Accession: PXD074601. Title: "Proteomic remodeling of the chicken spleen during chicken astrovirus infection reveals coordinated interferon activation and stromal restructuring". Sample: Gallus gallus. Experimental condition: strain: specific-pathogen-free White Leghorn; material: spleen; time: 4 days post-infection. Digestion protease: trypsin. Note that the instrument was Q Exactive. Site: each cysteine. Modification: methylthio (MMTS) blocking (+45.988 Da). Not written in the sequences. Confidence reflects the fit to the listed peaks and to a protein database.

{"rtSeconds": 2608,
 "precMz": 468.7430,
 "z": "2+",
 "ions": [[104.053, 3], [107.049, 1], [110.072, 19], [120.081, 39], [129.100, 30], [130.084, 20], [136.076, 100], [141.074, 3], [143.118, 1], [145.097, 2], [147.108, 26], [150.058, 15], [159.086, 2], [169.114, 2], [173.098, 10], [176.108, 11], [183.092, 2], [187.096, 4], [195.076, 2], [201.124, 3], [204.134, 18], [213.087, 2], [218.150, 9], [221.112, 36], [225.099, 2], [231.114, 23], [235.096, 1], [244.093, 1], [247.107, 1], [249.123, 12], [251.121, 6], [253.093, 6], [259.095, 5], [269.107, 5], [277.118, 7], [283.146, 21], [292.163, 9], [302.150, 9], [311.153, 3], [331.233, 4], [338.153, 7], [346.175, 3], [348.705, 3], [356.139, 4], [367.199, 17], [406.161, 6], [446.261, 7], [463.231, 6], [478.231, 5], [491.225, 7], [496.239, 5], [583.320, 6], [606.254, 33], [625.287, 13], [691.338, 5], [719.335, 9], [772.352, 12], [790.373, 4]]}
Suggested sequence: (-17.03)-QELHDIAK (99%)
Mods: cyclisation to pyroglutamate on the N-terminus; Monoisotopic mass: 935.4712 Da; Precursor error: +0.2 ppm; Share of listed intensity explained: 24%; Bond coverage: 6 of 7; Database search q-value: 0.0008; Residues whose order the peaks leave open: Q1-E2
Marked peaks: 110.072 is imm H; 130.084 is y1-NH3; 201.124 is y2-NH3; 213.087 is a2; 218.150 is y2; 292.163 is y5^2+; 331.233 is y3; 348.705 is y6^2+; 446.261 is y4; 463.231 is a4; 491.225 is b4; 583.320 is y5; 606.254 is b5; 691.338 is a6; 719.335 is b6; 790.373 is b7